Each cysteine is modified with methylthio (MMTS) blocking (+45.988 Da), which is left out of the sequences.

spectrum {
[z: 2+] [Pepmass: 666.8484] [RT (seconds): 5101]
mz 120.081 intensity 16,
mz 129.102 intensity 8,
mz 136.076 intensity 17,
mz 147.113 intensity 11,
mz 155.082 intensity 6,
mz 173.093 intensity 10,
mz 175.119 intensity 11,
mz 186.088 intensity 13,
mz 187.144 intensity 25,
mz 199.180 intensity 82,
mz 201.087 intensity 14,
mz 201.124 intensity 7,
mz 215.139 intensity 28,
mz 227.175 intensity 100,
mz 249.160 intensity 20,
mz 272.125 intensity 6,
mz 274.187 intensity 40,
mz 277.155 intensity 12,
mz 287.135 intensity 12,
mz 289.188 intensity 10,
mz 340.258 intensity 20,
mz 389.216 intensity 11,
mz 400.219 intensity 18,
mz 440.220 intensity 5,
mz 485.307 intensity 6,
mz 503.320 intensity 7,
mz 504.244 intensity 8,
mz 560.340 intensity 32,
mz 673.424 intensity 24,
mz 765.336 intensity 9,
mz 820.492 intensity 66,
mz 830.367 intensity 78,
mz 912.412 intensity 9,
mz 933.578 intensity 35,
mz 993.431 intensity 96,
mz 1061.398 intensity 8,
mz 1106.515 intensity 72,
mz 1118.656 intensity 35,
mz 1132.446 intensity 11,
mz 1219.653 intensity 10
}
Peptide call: LLLYYYDDVR, 99%
Molecular formula: C64H93N13O18 | Mass error: +4.6 ppm | Backbone bonds with an ion: 7 of 9 | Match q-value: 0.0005 | Source protein: Long-chain-fatty-acid--CoA ligase 1 (Acsl1, P18163) | Residues: 82-91 | Protein's organism: Rattus norvegicus | Measured neutral mass: 1331.682 Da
Matched peaks: 136.076 [imm(Y)], 175.119 [y1], 199.180 [a2], 227.175 [b2], 249.160 [int. LY-CO], 274.187 [y2], 277.155 [int. LY], 340.258 [b3], 389.216 [y3], 440.220 [int. LYY], 485.307 [b4-H2O], 503.320 [b4], 504.244 [y4], 830.367 [y6], 993.431 [y7], 1106.515 [y8]
Apparently also in the isolation window: LTGQIFLGGSIVK/2 at m/z 666.90, with 147.113 [y1], 215.139 [b2], 400.219 [b4], 560.340 [y6], 673.424 [y7], 820.492 [y8], 933.578 [y9], 1118.656 [y11]

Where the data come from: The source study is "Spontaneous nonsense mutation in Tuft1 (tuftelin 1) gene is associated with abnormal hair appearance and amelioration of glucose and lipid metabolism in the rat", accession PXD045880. Material from Rattus norvegicus was analysed. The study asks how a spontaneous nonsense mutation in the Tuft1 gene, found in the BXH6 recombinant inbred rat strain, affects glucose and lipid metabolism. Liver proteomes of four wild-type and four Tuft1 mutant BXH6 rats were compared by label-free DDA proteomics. Recorded for this sample: strain: BXH6 recombinant inbred; material: liver; genotype: wild type. The proteins underwent trypsin digestion. Spectra were acquired by HCD fragmentation; the instrument was Orbitrap Exploris 480.